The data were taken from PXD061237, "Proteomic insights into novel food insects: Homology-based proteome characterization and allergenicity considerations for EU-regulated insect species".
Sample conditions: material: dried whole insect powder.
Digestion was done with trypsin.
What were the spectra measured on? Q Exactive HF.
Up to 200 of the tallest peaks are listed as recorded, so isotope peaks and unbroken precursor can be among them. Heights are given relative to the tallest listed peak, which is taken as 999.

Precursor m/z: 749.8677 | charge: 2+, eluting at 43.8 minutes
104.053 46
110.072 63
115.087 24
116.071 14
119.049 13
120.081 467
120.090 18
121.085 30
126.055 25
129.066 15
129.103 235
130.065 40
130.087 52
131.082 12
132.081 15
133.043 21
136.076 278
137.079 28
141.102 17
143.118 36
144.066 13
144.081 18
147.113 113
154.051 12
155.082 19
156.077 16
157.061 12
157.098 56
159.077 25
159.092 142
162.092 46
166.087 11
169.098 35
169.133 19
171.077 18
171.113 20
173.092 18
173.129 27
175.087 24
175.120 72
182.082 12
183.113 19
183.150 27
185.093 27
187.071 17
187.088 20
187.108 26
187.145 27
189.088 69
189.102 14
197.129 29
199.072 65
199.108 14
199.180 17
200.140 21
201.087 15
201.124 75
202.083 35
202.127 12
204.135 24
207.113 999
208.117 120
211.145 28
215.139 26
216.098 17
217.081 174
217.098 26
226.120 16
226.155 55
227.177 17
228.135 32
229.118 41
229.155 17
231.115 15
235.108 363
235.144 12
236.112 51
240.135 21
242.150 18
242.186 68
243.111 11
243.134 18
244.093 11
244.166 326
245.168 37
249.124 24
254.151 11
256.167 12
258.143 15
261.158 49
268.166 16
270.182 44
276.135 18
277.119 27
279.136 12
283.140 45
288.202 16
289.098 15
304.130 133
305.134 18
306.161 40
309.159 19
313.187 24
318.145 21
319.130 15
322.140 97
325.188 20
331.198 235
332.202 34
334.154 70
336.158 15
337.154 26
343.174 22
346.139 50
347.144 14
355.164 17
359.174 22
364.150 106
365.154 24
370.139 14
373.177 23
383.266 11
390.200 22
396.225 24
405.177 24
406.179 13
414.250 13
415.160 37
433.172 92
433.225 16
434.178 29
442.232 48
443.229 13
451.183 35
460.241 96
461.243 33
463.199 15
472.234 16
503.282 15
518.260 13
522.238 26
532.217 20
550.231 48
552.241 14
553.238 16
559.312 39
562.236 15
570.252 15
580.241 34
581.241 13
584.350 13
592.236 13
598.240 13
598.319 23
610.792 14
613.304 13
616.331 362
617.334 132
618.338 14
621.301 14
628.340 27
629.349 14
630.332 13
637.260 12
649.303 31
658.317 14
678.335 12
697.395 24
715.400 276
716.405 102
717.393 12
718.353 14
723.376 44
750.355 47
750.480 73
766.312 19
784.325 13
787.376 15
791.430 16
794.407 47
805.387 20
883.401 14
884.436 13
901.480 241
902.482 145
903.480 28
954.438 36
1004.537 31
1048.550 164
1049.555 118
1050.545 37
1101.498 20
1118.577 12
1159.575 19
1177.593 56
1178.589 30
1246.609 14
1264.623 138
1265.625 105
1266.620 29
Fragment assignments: y1 +K (147.113) | y2 +P (244.166) | y3 +S (331.198) | y4 +E (460.241) | y5 +V (559.312) | y6 +G (616.331) | y7 +V (715.400) | y8 +W (901.480) | y9 +F (1048.550) | y10 +E (1177.593) | y11 +S (1264.623) | b2 +SF (235.108) | b3 +S (322.140) | b4 +E (451.183) | b6 +FW (784.325) | b7 +V (883.401) | y1-18 (129.103) | y1-17 (130.087) | y2-18 (226.155) | y3-18 (313.187) | y4-18 (442.232) | y6-18 (598.319) | y7-18 (697.395) | y10-18 (1159.575) | y11-18 (1246.609) | b2-18 (217.098) | b3-18 (304.130) | b4-18 (433.172) | b5-18 (580.241) | a2 (207.113) | internal VG (157.098) | internal SP (185.093) | internal SE-28 (189.088) | internal SE-18 (199.072) | internal VE-28 (201.124) | internal SE (217.081) | internal VE (229.118) | internal EF-28 (249.124) | internal VGV (256.167) | internal EF (277.119) | internal FW-28 (306.161) | internal FW (334.154) | internal FSE-18 (346.139) | internal FSE (364.150) | internal FWV (433.225) | internal EFW (463.199) | internal SEFW (550.231) | Imm-F (120.081) | Imm-W (159.092) | Imm-F isotope (121.085) | internal VE-28 isotope (202.127) | a2 isotope (208.117) | b2 isotope (236.112) | y2 isotope (245.168) | b3-18 isotope (305.134) | y3 isotope (332.202) | internal FSE-18 isotope (347.144) | internal FSE isotope (365.154) | b4-18 isotope (434.178) | y4 isotope (461.243) | b5-18 isotope (581.241) | y6 isotope (617.334) | y6 2nd isotope (618.338) | y7 isotope (716.405) | y8 isotope (902.482) | y8 2nd isotope (903.480) | y9 isotope (1049.555) | y10 isotope (1178.589) | y11 isotope (1265.625) | y11 2nd isotope (1266.620)
Possible sequences:
  SFSEFWVGVESPK (confidence 99%)
Elemental formula: C71H99N15O21
Matched intensity: 69%
Backbone bonds with an ion: 11 of 12
Observed mass: 1497.721 Da